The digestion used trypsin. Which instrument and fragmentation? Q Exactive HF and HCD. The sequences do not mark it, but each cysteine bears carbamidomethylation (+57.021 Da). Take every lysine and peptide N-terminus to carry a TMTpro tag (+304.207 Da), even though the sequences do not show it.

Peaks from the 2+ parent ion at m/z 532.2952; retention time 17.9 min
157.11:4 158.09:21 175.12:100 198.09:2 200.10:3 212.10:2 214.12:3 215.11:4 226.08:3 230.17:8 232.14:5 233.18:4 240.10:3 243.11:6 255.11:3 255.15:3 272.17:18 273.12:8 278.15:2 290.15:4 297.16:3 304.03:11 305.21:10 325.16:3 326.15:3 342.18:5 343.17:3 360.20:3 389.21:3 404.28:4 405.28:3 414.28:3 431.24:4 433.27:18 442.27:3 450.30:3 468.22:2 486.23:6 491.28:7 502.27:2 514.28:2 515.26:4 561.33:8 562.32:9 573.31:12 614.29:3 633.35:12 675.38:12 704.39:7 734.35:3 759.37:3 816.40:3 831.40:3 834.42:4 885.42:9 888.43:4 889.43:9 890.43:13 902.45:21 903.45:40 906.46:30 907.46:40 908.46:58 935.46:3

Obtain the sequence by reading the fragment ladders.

The precursor appears at m/z 532.2952 with charge 2+; its neutral mass is 1062.576 Da.

The y series goes from the C-terminus, and its starting value is water plus a proton (19.018):
y1 175.12: +156.10 = R
y2 232.14: +57.02 = G
y3 360.20: +128.06 = Q
y4 431.24: +71.04 = A
y5 502.27: +71.03 = A
y6 573.31: +71.04 = A
Remaining mass between the last y ion and MH+: 490.27 = maybe W, or A + D, or E + G, after taking off the terminal +304.21; order not shown

The b ladder begins at 1.007 (a proton) and is read from the N-terminus:
b(n) 491.28: +490.27 = maybe W, or A + D, or E + G, after taking off the terminal +304.21; order not shown
b(n) 562.32: +71.04 = A
b(n) 633.35: +71.03 = A
b(n) 704.39: +71.04 = A
From the last b ion to the whole peptide (MH+ - H2O): 341.18 = a gap of unknown composition

Reading, N- to C-terminus: <gap 490.27>AAAQGR (unresolved stretches are given as masses).

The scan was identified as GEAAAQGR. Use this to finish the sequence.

- [TMTpro]-GE: calculated 490.271, observed 490.27
Its calculated mass is 1062.574 Da, and the precursor gives 1062.576.

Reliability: 99%
Labelled peaks:
175.12	y1
232.14	y2
360.20	y3
431.24	y4
502.27	y5
573.31	y6
491.28	b2
562.32	b3
633.35	b4
704.39	b5
157.11	y1-H2O
158.09	y1-NH3
215.11	y2-NH3
343.17	y3-NH3
214.12	internal AAA
342.18	internal AAAQ
305.21	whole tag